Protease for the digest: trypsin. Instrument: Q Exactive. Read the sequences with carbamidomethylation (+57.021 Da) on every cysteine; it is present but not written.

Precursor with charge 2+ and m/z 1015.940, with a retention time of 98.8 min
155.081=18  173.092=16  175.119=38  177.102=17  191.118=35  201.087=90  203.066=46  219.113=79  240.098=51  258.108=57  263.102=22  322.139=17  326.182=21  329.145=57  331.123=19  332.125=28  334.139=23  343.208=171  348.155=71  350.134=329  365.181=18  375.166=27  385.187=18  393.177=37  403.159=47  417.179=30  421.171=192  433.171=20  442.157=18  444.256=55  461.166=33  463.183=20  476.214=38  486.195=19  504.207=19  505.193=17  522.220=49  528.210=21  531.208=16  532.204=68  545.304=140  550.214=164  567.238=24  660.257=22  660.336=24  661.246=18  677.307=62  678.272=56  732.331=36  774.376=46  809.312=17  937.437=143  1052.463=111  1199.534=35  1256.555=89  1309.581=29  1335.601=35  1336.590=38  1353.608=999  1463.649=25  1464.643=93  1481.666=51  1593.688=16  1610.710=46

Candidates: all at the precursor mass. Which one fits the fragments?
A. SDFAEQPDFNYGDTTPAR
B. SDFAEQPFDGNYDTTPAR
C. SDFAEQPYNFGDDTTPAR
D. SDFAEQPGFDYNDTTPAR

SDFAEQPGFDYNDTTPAR, option D. Matches among the b and y ions: 15 for A, 16 for B, 15 for C and 19 for D.

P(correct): 99%
Fragment matches: 155.08 PG internal; 173.09 AE-CO internal; 175.12 y1; 191.12 FA-CO internal; 201.09 AE internal; 203.07 b2; 219.11 FA internal; 240.10 EQ-H2O internal; 258.11 EQ internal; 263.10 DF internal; 322.14 a3; 326.18 y3-NH3; 329.15 AEQ internal; 331.12 NDT internal; 332.13 b3-H2O; 334.14 DFA internal; 343.21 y3; 348.16 FAE internal; 350.13 b3; 393.18 a4; 403.16 b4-H2O; 417.18 PGFD internal; 421.17 b4; 444.26 y4; 463.18 DFAE internal; 476.21 FAEQ internal; 522.22 a5; 532.20 b5-H2O; 545.30 y5; 550.21 b5; 660.26 b6-H2O; 660.34 y6; 661.25 b6-NH3; 677.31 y12++; 678.27 b6; 732.33 y13-H2O++; 774.38 y7; 937.44 y8; 1052.46 y9; 1199.53 y10; 1256.56 y11; 1335.60 y12-H2O; 1336.59 y12-NH3; 1353.61 y12; 1463.65 y13-H2O; 1464.64 y13-NH3; 1481.67 y13; 1593.69 y14-NH3; 1610.71 y14